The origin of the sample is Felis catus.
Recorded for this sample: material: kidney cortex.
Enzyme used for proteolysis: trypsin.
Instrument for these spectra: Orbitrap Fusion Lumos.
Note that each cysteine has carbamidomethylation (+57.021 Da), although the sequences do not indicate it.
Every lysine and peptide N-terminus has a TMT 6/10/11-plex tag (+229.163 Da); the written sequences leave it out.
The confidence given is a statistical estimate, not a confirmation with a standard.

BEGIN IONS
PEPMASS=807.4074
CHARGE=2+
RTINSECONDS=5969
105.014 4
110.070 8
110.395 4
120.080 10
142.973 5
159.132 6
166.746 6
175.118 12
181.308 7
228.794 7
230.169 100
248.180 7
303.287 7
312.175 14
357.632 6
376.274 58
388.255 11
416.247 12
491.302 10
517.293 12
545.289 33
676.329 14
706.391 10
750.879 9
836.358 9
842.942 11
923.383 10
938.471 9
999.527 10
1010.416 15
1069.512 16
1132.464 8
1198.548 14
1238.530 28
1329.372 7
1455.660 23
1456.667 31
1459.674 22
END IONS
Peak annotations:
  230.169 whole tag
  376.274 y1
  388.255 a1
  416.247 b1
  491.302 y2
  517.293 a2
  545.289 b2
  676.329 b3
  836.358 b4
  923.383 b5
  938.471 y6
  1010.416 b6
  1069.512 y7
  1198.548 y8
  1238.530 b8
Ranking:
- WEMCSSIDK 99%
Formula: C64[13C]8H114N14[15N]2O21S2 | Intensity explained: 60% | Cleavages seen: 8 of 8 | Neutral mass: 1612.800 Da